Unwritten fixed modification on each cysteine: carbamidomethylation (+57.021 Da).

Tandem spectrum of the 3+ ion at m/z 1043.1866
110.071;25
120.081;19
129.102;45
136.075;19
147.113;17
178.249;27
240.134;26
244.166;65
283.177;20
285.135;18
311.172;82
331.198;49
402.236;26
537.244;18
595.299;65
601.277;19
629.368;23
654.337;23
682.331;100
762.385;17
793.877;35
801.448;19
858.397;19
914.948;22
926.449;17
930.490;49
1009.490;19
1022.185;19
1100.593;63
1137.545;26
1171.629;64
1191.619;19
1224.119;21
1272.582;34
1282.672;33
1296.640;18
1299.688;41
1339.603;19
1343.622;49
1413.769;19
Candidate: (+26.02)-VGGAFHSPFM(+15.99)QAAKDELQAGIEATNIASPK
Probability: 90%
Mods: an acetaldehyde adduct on the N-terminus and oxidation on M10; Error: -2.1 ppm; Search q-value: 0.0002; Organism: Prevotella intermedia
Annotated peaks:
110.071;25 "immonium H"
120.081;19 "immonium F"
129.102;45 "y1-H2O"
136.075;19 "n/a"
147.113;17 "y1"
178.249;27 "n/a"
240.134;26 "b3"
244.166;65 "y2"
283.177;20 "a4"
285.135;18 "internal FH"
311.172;82 "b4"
331.198;49 "y3"
402.236;26 "y4"
537.244;18 "b10 2+"
595.299;65 "b6"
601.277;19 "b11 2+"
629.368;23 "y6"
654.337;23 "a7"
682.331;100 "b7"
762.385;17 "n/a"
793.877;35 "b15 2+"
801.448;19 "y8"
858.397;19 "b16 2+"
914.948;22 "n/a"
926.449;17 "b9"
930.490;49 "y9"
1009.490;19 "b10-CH4SO"
1022.185;19 "n/a"
1100.593;63 "y11"
1137.545;26 "b11-CH4SO"
1171.629;64 "y12"
1191.619;19 "n/a"
1224.119;21 "n/a"
1272.582;34 "b12"
1282.672;33 "y13-NH3"
1296.640;18 "n/a"
1299.688;41 "y13"
1339.603;19 "n/a"
1343.622;49 "b13"
1413.769;19 "n/a"

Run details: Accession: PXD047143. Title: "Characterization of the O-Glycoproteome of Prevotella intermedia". The sample is from Prevotella intermedia ATCC 25611 = DSM 20706. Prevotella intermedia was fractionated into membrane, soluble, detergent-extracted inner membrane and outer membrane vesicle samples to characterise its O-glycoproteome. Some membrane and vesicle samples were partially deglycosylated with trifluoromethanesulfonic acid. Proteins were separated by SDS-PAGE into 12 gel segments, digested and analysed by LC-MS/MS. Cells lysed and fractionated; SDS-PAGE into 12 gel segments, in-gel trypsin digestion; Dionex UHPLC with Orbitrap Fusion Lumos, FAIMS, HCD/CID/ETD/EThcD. Conditions of this sample: strain: ATCC 25611. Digestion protease: trypsin. Instrument used: Orbitrap Fusion Lumos.